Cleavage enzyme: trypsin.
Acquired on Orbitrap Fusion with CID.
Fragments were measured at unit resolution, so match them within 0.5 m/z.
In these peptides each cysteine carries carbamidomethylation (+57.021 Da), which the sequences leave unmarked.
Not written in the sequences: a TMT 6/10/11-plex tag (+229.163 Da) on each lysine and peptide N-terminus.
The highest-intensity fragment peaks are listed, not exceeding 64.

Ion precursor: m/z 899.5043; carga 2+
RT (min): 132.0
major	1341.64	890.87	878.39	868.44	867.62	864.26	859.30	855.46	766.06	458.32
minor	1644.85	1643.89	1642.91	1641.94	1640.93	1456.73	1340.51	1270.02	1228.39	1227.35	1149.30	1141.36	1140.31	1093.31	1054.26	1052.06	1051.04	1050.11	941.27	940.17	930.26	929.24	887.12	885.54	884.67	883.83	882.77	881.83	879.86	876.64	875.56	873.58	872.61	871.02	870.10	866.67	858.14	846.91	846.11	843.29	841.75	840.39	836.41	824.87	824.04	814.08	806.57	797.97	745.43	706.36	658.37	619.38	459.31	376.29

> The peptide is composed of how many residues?
Residue count: 13.

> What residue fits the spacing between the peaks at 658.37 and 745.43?
The step is 87.06; serine (S) has residue mass 87.03 and matches it.

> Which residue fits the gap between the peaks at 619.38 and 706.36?
Subtraction gives 86.98, which matches the residue mass of serine (S) (87.03).

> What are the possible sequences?
LDLSSLAYSGKDA
Est. probability: 99%

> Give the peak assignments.
458.32 (b2), 619.38 (y4), 658.37 (b4), 706.36 (y5), 745.43 (b5), 840.39 (b6-H2O), 855.46 (b12^2), 1340.51 (y11)

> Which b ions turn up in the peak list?
b2, b4, b5 and b12.

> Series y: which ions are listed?
y4, y5 and y11.

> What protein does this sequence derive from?
Frataxin, mitochondrial (FXN, Q16595), residues 198 to 210.